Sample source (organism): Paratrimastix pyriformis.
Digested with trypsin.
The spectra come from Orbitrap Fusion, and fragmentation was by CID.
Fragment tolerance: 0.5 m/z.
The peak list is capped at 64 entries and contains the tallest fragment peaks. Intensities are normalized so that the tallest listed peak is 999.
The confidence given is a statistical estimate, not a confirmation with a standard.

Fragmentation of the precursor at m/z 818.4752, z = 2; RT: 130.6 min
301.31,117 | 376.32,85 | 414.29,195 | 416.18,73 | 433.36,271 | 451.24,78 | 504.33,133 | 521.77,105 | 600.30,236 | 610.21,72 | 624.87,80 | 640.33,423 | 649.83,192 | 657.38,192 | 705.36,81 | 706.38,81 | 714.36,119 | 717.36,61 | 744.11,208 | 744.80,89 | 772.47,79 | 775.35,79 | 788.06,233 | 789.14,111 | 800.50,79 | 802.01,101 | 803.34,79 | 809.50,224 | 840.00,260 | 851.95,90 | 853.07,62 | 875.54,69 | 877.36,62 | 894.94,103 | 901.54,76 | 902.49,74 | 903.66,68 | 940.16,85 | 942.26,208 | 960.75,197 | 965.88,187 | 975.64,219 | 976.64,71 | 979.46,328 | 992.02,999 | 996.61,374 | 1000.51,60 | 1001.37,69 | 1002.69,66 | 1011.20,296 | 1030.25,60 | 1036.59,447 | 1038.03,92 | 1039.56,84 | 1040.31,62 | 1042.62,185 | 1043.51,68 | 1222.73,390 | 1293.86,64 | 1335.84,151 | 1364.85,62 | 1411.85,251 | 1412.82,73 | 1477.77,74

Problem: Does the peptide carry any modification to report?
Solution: Yes. Modification(s): a TMT 6/10/11-plex tag on the N-terminus.

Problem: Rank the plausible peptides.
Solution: (+229.16)-ALWGPLEPLSAPR [0.99]

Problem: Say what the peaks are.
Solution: 1036.59 [y10], 640.33 [y6], 1222.73 [y11], 996.61 [b7], 979.46 [y9], 600.30 [b3], 809.50 [precursor-H2O++], 414.29 [b2], 657.38 [b4], 1335.84 [y12], 301.31 [b1], 376.32 [y7-H2O++], 1293.86 [b10], 1364.85 [b11]

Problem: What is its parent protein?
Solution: Nuclear pore complex protein Nup98-Nup96 (PAPYR_6845, A0ABQ8ULG2), residues 1964 to 1976.

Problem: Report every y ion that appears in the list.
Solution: y6, y9, y10, y11 and y12.